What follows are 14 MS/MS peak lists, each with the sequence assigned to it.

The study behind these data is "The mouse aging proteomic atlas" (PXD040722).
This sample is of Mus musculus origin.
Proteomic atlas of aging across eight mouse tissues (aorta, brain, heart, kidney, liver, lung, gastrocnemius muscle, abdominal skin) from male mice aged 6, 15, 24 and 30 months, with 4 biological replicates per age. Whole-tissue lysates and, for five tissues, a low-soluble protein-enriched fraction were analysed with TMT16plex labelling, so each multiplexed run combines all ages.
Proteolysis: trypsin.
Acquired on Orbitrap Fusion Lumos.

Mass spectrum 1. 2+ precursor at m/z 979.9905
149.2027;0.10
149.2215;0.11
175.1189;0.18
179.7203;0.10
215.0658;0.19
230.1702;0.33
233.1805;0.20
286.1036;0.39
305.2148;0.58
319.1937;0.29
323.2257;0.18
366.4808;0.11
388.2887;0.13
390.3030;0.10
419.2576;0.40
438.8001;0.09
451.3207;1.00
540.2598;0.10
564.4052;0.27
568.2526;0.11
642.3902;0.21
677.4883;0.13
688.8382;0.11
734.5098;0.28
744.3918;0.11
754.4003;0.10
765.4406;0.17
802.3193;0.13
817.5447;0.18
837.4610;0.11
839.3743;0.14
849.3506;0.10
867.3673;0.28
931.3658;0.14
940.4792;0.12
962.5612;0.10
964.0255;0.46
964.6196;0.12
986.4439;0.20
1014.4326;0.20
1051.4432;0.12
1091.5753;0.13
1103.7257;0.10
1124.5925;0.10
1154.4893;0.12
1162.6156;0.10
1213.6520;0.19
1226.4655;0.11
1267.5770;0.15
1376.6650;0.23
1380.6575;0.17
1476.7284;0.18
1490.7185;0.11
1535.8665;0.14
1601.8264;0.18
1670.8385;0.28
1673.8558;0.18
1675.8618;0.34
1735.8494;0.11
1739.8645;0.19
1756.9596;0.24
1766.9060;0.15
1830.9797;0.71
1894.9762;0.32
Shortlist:
1. [+304.2071]-NC[+45.9877]M[+15.9949]SEFM[+15.9949]GLIK[+304.2071] 90%
Ion assignments:
mz,ion
451.3207,y1
564.4052,y2
677.4883,y3
734.5098,y4
419.2576,b1
568.2526,b2
802.3193,b4
931.3658,b5
817.5447,y5-CH4SO
964.6196,y6-CH4SO
1476.7284,y10-CH4SO
867.3673,b5-CH4SO
1014.4326,b6-CH4SO
540.2598,a2
305.2148,tag ion

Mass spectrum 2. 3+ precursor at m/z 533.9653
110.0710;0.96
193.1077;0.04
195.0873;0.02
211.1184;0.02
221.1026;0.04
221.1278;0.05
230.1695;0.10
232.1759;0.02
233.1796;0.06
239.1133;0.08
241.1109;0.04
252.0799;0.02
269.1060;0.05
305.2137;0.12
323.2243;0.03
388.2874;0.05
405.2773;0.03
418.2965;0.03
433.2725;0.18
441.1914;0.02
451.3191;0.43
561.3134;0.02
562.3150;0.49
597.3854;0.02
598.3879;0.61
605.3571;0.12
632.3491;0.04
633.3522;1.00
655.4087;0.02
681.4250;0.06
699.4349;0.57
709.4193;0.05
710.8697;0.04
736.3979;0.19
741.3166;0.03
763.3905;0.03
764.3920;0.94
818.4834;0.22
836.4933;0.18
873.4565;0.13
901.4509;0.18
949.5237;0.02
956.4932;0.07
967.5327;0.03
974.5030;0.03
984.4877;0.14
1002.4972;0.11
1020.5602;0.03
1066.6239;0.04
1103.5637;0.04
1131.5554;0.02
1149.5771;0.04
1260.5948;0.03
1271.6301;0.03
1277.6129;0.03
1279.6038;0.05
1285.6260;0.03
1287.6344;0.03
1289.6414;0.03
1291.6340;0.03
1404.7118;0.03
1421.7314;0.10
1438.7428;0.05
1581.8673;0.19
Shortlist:
1. [+304.2071]-QEAMHTFK[+304.2071] 99%
Ion assignments:
mz,ion
451.3191,y1
598.3879,y2
699.4349,y3
836.4933,y4
967.5327,y5
433.2725,b1
562.3150,b2
633.3522,b3
764.3920,b4
901.4509,b5
1002.4972,b6
1149.5771,b7
681.4250,y3-H2O
818.4834,y4-H2O
949.5237,y5-H2O
1020.5602,y6-H2O
984.4877,b6-H2O
1131.5554,b7-H2O
405.2773,a1
605.3571,a3
736.3979,a4
873.4565,a5
974.5030,a6
211.1184,internal-HT-CO
221.1026,internal-HT-H2O
239.1133,internal-HT
241.1109,internal-MH-CO
269.1060,internal-MH
441.1914,internal-AMHT
110.0710,imm. H
305.2137,tag ion

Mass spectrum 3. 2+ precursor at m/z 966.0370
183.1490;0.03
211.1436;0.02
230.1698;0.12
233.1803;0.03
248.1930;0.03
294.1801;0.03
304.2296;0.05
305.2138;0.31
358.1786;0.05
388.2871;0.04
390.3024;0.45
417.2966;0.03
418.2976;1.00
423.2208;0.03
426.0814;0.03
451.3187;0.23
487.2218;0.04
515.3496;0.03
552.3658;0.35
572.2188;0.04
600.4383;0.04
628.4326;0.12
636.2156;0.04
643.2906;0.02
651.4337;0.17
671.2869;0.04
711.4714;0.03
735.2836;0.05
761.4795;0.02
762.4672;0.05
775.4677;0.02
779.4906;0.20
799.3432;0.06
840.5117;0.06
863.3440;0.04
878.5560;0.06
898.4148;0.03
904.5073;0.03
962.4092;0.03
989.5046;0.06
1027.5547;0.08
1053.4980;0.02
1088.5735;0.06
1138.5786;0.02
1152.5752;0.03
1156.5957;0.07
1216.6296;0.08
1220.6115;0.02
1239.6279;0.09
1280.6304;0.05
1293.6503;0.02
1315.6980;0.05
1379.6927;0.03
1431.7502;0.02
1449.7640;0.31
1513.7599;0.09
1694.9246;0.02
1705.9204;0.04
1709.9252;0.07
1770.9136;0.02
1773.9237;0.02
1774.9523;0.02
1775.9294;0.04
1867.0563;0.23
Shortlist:
1. [+304.2071]-LPLM[+15.9949]EC[+45.9877]VQVTK[+304.2071] 90%
Ion assignments:
mz,ion
451.3187,y1
552.3658,y2
651.4337,y3
779.4906,y4
878.5560,y5
1027.5547,y6
1156.5957,y7
1513.7599,y10
418.2976,b1
515.3496,b2
628.4326,b3
775.4677,b4
904.5073,b5
1053.4980,b6
1152.5752,b7
1280.6304,b8
1379.6927,b9
761.4795,y4-H2O
762.4672,y4-NH3
1138.5786,y7-H2O
1239.6279,y8-CH4SO
1449.7640,y10-CH4SO
711.4714,b4-CH4SO
840.5117,b5-CH4SO
989.5046,b6-CH4SO
1088.5735,b7-CH4SO
1216.6296,b8-CH4SO
1315.6980,b9-CH4SO
390.3024,a1
600.4383,a3
183.1490,internal-PL-CO
211.1436,internal-PL
358.1786,internal-PLM[+15.9949]
426.0814,internal-M[+15.9949]EC[+45.9877]
487.2218,internal-PLM[+15.9949]E
636.2156,internal-PLM[+15.9949]EC[+45.9877]
735.2836,internal-PLM[+15.9949]EC[+45.9877]V
305.2138,tag ion

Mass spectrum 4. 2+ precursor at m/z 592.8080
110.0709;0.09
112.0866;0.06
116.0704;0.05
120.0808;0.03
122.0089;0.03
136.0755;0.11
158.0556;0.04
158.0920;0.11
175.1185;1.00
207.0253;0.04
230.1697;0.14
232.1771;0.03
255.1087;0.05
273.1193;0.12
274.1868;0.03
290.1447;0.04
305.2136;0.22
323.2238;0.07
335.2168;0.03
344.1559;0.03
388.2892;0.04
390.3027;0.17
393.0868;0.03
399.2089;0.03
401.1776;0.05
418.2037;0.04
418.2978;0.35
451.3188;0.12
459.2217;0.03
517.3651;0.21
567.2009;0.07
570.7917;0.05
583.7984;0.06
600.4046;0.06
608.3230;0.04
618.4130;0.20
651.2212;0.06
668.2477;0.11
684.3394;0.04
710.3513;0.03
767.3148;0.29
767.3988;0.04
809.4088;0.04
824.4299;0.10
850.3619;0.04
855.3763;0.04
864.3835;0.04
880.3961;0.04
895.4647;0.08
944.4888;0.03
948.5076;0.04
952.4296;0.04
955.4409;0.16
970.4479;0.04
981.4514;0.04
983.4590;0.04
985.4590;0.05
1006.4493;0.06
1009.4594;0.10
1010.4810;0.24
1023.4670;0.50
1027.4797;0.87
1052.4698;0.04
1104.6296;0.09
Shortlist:
1. [+304.2071]-IVTC[+45.9877]GADR 90%
Ion assignments:
mz,ion
175.1185,y1
290.1447,y2
418.2037,y4
567.2009,y5
668.2477,y6
767.3148,y7
418.2978,b1
517.3651,b2
618.4130,b3
824.4299,b5
895.4647,b6
158.0920,y1-NH3
273.1193,y2-NH3
344.1559,y3-NH3
401.1776,y4-NH3
651.2212,y6-NH3
600.4046,b3-H2O
390.3027,a1
583.7984,parent-H2O^2+
207.0253,internal-C[+45.9877]G
393.0868,internal-C[+45.9877]GAD
112.0866,imm. R-NH3
305.2136,tag ion

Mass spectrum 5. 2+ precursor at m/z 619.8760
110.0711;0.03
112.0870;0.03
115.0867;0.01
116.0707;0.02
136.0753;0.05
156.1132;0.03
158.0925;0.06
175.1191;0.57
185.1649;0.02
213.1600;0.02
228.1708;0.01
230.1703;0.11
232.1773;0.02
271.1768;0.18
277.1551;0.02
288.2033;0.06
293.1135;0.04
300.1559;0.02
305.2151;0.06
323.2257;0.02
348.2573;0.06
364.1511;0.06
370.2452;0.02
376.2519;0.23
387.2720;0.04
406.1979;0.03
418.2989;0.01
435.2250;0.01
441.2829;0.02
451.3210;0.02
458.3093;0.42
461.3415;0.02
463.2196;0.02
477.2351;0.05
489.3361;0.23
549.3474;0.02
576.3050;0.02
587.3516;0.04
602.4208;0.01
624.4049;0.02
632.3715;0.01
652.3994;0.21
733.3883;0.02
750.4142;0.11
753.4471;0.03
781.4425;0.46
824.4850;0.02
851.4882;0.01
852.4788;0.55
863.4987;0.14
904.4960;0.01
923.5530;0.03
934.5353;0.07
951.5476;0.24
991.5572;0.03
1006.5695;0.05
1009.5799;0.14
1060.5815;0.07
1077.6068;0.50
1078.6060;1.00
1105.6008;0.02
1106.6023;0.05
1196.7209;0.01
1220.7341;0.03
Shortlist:
1. [+304.2071]-AIYEAVLR 99%
Ion assignments:
mz,ion
175.1191,y1
288.2033,y2
387.2720,y3
458.3093,y4
587.3516,y5
750.4142,y6
863.4987,y7
376.2519,b1
489.3361,b2
652.3994,b3
781.4425,b4
852.4788,b5
951.5476,b6
158.0925,y1-NH3
271.1768,y2-NH3
370.2452,y3-NH3
441.2829,y4-NH3
733.3883,y6-NH3
348.2573,a1
461.3415,a2
624.4049,a3
753.4471,a4
824.4850,a5
923.5530,a6
185.1649,internal-VL-CO
213.1600,internal-VL
277.1551,internal-IY
293.1135,internal-YE
300.1559,internal-EAV
364.1511,internal-YEA
406.1979,internal-IYE
463.2196,internal-YEAV
477.2351,internal-IYEA
112.0870,imm. R-NH3
136.0753,imm. Y
305.2151,tag ion

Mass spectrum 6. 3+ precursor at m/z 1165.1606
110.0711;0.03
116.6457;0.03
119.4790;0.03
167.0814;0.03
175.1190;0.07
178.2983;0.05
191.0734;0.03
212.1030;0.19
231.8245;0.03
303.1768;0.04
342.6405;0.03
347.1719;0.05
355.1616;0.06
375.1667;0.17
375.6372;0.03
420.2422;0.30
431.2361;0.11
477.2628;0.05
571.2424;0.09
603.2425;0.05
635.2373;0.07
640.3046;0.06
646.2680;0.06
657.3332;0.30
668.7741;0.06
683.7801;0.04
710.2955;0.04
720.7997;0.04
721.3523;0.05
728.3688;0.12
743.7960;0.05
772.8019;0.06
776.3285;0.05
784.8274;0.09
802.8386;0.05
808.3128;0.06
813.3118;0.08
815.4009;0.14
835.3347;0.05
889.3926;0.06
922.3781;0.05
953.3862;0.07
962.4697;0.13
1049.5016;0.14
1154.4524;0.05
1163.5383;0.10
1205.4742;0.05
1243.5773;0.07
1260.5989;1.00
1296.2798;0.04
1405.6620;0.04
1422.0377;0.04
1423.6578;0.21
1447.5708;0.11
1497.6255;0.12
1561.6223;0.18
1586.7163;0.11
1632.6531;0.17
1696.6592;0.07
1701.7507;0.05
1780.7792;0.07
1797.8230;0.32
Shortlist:
1. [+304.2071]-DGPM[+15.9949]C[+45.9877]M[+15.9949]HDNQGGAPNYYPNSFSAPEQQR 90%
Ion assignments:
mz,ion
175.1190,y1
303.1768,y2
431.2361,y3
657.3332,y5
728.3688,y6
815.4009,y7
962.4697,y8
1049.5016,y9
1163.5383,y10
1260.5989,y11
1423.6578,y12
1586.7163,y13
1797.8230,y15
420.2422,b1
477.2628,b2
721.3523,b4
1154.4524,b7
635.2373,b8^2+
813.3118,b12^2+
1696.6592,b13
640.3046,y5-NH3
1243.5773,y11-NH3
1405.6620,y12-H2O
1780.7792,y15-NH3
953.3862,b6-CH4SO
1205.4742,b8-CH4SO
1447.5708,b10-CH4SO
1561.6223,b12-CH4SO
1632.6531,b13-CH4SO
212.1030,internal-PN
355.1616,internal-PEQ
375.1667,internal-PNY
110.0711,imm. H

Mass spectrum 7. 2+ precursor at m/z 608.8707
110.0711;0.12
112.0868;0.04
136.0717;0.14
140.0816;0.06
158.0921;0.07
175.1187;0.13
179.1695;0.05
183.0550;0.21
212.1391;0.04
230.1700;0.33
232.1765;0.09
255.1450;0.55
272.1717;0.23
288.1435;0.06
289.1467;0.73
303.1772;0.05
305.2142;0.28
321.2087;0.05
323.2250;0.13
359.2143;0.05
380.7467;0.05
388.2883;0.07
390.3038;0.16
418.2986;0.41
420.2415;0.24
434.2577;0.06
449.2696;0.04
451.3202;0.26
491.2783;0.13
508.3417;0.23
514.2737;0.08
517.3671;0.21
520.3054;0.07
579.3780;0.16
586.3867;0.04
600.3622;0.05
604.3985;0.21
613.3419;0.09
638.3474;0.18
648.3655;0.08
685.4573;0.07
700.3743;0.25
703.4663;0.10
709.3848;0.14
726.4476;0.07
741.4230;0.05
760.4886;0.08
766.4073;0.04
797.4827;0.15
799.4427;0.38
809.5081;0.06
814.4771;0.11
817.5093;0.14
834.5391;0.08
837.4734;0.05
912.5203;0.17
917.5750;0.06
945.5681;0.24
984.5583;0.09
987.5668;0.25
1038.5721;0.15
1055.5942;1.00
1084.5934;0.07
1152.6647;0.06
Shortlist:
1. [+304.2071]-LVSVGGQPR 99%
Ion assignments:
mz,ion
175.1187,y1
272.1717,y2
514.2737,y5
613.3419,y6
700.3743,y7
799.4427,y8
418.2986,b1
517.3671,b2
604.3985,b3
703.4663,b4
760.4886,b5
817.5093,b6
945.5681,b7
158.0921,y1-NH3
255.1450,y2-NH3
586.3867,b3-H2O
685.4573,b4-H2O
390.3038,a1
917.5750,a7
600.3622,parent-NH3^2+
112.0868,imm. R-NH3
305.2142,tag ion

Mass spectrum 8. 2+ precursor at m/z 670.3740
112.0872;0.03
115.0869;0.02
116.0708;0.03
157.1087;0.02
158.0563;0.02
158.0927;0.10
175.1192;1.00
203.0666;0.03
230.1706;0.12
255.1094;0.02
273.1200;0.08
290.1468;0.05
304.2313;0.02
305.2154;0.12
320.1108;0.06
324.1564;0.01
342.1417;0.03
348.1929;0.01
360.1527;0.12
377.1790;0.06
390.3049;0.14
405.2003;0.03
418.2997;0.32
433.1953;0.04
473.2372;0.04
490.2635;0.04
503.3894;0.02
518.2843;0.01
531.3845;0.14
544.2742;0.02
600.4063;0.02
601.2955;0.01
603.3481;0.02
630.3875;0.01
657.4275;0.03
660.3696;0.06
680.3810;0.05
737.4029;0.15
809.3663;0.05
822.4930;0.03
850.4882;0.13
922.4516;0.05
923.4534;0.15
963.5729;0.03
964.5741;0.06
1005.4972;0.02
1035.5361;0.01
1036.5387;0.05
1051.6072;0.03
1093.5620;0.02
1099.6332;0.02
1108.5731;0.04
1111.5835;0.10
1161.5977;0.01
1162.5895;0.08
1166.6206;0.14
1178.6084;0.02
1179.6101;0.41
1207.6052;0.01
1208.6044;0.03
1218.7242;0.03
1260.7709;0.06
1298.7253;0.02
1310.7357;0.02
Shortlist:
1. [+304.2071]-LLC[+45.9877]GLLSDR 90%
Ion assignments:
mz,ion
175.1192,y1
290.1468,y2
377.1790,y3
490.2635,y4
603.3481,y5
660.3696,y6
809.3663,y7
922.4516,y8
418.2997,b1
531.3845,b2
680.3810,b3
737.4029,b4
850.4882,b5
963.5729,b6
157.1087,y1-H2O
158.0927,y1-NH3
273.1200,y2-NH3
360.1527,y3-NH3
473.2372,y4-NH3
390.3049,a1
503.3894,a2
822.4930,a5
203.0666,internal-SD
320.1108,internal-LC[+45.9877]G
433.1953,internal-LC[+45.9877]GL
112.0872,imm. R-NH3
305.2154,tag ion

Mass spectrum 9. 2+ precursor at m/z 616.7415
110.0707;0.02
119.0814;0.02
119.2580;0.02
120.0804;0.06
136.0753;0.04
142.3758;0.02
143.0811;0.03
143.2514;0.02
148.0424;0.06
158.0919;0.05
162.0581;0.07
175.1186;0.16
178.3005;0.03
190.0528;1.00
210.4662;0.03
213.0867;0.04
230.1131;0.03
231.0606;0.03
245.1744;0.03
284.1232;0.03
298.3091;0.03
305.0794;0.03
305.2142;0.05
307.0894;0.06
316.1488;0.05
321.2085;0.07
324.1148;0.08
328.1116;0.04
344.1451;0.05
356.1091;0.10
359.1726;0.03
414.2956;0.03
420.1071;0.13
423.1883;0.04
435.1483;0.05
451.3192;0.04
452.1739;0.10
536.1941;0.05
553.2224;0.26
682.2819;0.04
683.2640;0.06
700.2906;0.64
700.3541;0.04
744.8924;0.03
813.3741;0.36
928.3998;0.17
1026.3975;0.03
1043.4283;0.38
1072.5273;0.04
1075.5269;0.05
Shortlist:
1. [+42.0106]-M[+15.9949]DDIFTQC[+45.9877]R 90%
Ion assignments:
mz,ion
175.1186,y1
324.1148,y2
452.1739,y3
553.2224,y4
700.2906,y5
813.3741,y6
928.3998,y7
1043.4283,y8
190.0528,b1
305.0794,b2
420.1071,b3
158.0919,y1-NH3
307.0894,y2-NH3
435.1483,y3-NH3
536.1941,y4-NH3
682.2819,y5-H2O
683.2640,y5-NH3
1026.3975,y8-NH3
356.1091,b3-CH4SO
162.0581,a1
230.1131,internal-TQ
231.0606,internal-DD
344.1451,internal-DDI
120.0804,imm. F

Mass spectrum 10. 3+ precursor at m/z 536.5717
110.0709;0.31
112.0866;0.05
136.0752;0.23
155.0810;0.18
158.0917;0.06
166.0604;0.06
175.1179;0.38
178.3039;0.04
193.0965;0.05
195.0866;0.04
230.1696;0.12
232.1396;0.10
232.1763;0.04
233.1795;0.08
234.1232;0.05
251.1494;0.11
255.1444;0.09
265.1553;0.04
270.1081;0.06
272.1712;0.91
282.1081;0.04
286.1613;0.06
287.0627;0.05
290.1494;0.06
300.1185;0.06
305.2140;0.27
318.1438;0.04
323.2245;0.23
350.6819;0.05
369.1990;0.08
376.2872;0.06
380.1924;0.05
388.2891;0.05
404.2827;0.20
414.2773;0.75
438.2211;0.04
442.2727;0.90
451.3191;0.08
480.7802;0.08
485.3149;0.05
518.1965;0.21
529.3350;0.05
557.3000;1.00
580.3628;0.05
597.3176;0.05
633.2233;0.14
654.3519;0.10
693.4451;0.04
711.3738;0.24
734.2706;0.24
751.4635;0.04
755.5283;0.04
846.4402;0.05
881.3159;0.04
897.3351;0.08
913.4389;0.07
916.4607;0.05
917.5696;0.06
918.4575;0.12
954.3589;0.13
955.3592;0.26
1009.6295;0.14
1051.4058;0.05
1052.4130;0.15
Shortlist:
1. [+304.2071]-HDPGYTDC[+45.9877]HGR 90%
Ion assignments:
mz,ion
175.1179,y1
232.1396,y2
369.1990,y3
518.1965,y4
633.2233,y5
734.2706,y6
897.3351,y7
954.3589,y8
1051.4058,y9
442.2727,b1
557.3000,b2
654.3519,b3
711.3738,b4
158.0917,y1-NH3
414.2773,a1
155.0810,internal-PG
195.0866,internal-HG
270.1081,internal-DPG
287.0627,internal-C[+45.9877]H
318.1438,internal-PGY
110.0709,imm. H
112.0866,imm. R-NH3
136.0752,imm. Y
305.2140,tag ion

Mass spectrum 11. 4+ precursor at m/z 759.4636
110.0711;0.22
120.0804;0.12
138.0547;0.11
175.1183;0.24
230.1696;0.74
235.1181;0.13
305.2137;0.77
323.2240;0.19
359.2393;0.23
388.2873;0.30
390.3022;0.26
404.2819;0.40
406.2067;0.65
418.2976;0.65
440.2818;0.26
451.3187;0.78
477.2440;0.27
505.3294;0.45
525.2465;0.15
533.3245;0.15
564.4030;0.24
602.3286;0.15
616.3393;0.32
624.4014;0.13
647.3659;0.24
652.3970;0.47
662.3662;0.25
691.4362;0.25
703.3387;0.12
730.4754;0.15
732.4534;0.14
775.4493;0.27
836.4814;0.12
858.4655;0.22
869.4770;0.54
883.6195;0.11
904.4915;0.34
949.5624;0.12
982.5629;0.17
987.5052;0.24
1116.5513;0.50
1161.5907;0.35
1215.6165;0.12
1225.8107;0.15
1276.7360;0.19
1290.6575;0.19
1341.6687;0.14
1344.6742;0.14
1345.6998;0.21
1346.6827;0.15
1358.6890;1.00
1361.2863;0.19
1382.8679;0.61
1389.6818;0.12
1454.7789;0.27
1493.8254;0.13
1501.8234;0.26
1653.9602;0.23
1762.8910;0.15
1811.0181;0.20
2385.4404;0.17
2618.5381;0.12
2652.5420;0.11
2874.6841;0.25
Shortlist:
1. [+304.2071]-LSFPSIK[+304.2071]PDTDQTLK[+304.2071]K[+304.2071] 99%
Ion assignments:
mz,ion
451.3187,y1
883.6195,y2
1225.8107,y5
1653.9602,y9
418.2976,b1
505.3294,b2
652.3970,b3
836.4814,b5
949.5624,b6
691.4362,b7^2+
390.3022,a1
624.4014,a3
730.4754,internal-PSIK[+304.2071]
120.0804,imm. F
305.2137,tag ion

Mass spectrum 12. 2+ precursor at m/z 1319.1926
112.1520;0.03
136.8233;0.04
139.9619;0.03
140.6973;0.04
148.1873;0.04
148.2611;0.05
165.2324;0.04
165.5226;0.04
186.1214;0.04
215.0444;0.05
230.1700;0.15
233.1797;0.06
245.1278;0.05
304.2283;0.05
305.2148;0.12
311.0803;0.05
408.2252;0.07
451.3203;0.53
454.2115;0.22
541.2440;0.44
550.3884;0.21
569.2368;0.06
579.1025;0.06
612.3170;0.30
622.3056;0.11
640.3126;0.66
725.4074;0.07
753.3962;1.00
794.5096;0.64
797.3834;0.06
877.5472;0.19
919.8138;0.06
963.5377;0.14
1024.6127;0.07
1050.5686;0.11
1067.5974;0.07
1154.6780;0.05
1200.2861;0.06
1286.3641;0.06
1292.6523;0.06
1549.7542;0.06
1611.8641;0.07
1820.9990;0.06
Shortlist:
1. [+304.2071]-C[+45.9877]SVLPLSQNQEFM[+15.9949]PFVK[+304.2071] 90%
Ion assignments:
mz,ion
451.3203,y1
550.3884,y2
794.5096,y4
454.2115,b1
541.2440,b2
640.3126,b3
753.3962,b4
963.5377,b6
1050.5686,b7
877.5472,y5-CH4SO
1024.6127,y6-CH4SO
1820.9990,y13-CH4SO
622.3056,b3-H2O
612.3170,a3
245.1278,internal-PF
305.2148,tag ion

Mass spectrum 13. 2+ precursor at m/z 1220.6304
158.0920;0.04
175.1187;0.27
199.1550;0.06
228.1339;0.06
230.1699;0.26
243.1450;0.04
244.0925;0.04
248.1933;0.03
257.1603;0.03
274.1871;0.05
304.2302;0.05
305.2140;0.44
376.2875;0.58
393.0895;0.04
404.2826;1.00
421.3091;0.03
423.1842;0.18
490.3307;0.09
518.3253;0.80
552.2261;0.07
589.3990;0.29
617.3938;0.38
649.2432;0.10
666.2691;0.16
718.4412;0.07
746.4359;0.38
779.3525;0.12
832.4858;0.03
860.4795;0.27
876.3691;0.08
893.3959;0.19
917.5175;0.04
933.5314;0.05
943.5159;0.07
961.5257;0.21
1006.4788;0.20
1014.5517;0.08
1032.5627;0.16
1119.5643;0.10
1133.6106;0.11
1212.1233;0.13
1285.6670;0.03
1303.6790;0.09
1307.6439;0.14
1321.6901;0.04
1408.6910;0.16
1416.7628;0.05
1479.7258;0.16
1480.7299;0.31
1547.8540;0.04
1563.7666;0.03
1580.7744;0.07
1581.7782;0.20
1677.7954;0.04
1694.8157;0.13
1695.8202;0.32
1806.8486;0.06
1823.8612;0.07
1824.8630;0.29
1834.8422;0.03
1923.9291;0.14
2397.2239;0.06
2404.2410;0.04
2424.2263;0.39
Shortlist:
1. [+304.2071]-VNVENTATSTILNINEC[+45.9877]VR 90%
Ion assignments:
mz,ion
175.1187,y1
274.1871,y2
423.1842,y3
552.2261,y4
666.2691,y5
779.3525,y6
893.3959,y7
1006.4788,y8
1119.5643,y9
1307.6439,y11
1408.6910,y12
1479.7258,y13
1580.7744,y14
1694.8157,y15
1823.8612,y16
404.2826,b1
518.3253,b2
617.3938,b3
746.4359,b4
860.4795,b5
961.5257,b6
1032.5627,b7
1133.6106,b8
1321.6901,b10
1547.8540,b12
158.0920,y1-NH3
257.1603,y2-NH3
649.2432,y5-NH3
876.3691,y7-NH3
1677.7954,y15-NH3
1806.8486,y16-NH3
943.5159,b6-H2O
1014.5517,b7-H2O
1303.6790,b10-H2O
1416.7628,b11-H2O
376.2875,a1
490.3307,a2
589.3990,a3
718.4412,a4
832.4858,a5
933.5314,a6
1212.1233,parent-NH3^2+
228.1339,internal-LN
244.0925,internal-EN
393.0895,internal-NEC[+45.9877]
305.2140,tag ion

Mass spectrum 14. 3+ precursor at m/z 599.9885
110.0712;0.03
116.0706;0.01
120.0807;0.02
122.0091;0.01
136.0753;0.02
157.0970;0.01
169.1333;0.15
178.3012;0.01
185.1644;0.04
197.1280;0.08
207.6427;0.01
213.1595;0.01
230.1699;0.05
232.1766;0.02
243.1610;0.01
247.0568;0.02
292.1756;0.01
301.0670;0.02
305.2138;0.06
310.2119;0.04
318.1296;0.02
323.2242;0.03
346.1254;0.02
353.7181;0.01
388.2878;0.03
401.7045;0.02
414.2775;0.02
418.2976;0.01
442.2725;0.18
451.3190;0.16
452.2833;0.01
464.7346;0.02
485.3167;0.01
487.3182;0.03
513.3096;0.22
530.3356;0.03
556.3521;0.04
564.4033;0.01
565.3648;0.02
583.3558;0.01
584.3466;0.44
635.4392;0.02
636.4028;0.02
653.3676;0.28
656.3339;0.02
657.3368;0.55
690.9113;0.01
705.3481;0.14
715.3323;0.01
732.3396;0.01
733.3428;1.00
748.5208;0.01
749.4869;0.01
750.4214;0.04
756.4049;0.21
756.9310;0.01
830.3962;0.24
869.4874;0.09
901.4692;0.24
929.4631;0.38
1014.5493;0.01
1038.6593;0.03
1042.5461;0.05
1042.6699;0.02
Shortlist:
1. [+304.2071]-HAAC[+45.9877]PVLVGC[+45.9877]K[+304.2071] 90%
Ion assignments:
mz,ion
451.3190,y1
657.3368,y3
756.4049,y4
869.4874,y5
442.2725,b1
513.3096,b2
584.3466,b3
733.3428,b4
830.3962,b5
929.4631,b6
1042.5461,b7
715.3323,b4-H2O
414.2775,a1
485.3167,a2
556.3521,a3
705.3481,a4
901.4692,a6
1014.5493,a7
157.0970,internal-VG
169.1333,internal-PV-CO
185.1644,internal-VL-CO
197.1280,internal-PV
213.1595,internal-VL
247.0568,internal-C[+45.9877]P
310.2119,internal-PVL
346.1254,internal-C[+45.9877]PV
110.0712,imm. H
305.2138,tag ion